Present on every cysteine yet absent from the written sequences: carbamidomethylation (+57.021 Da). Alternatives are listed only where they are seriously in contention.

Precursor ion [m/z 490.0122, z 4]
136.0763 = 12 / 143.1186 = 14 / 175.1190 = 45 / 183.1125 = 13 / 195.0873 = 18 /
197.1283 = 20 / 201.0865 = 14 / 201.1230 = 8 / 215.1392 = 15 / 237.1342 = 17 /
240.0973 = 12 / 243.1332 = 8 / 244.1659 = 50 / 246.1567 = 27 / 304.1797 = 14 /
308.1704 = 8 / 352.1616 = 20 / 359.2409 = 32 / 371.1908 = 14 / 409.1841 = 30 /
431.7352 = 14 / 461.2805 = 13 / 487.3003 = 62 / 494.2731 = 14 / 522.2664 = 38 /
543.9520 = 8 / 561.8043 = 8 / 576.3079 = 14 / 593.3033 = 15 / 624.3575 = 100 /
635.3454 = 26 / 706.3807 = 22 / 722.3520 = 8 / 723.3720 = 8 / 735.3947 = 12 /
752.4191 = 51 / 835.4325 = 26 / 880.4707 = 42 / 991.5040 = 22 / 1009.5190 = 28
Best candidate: LDVHGIAELEQQHQIAR
Estimated confidence: almost certain
Lower-ranked matches: none
Modifications: none
Molecular formula: C84H137N27O27
Calculated monoisotopic mass: 1956.0177 Da
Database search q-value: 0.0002
From protein: Alanine--tRNA ligase (ALA1, A0A2J8DPF8)
Stretches of unproven order: L1-V3, H4-G5
Peak labels: y1 (175.1190), internal HG (195.0873), internal AE (201.0865), a2 (201.1230), internal EL-CO (215.1392), internal VH (237.1342), internal EL (243.1332), y2 (246.1567), internal HGI (308.1704), internal DVH (352.1616), y3 (359.2409), internal LEQ (371.1908), internal DVHG (409.1841), y4 (487.3003), a5 (494.2731), b5 (522.2664), y14^3 (543.9520), y9^2 (561.8043), y5 (624.3575), b6 (635.3454), b7 (706.3807), y6-NH3 (735.3947), y6 (752.4191), b8 (835.4325), y7 (880.4707), y8-H2O (991.5040), y8 (1009.5190)

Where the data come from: The sample is from Verticillium dahliae JR2. The sample: strain: JR2; material: mycelium; medium: potato dextrose medium; time: 72 h growth; extract: GFP-Trap affinity pull-down. The enzyme used for digestion was trypsin. The measurements were made on Q Exactive HF. Fragment peaks have been charge-reduced to 1+ wherever their charge could be determined.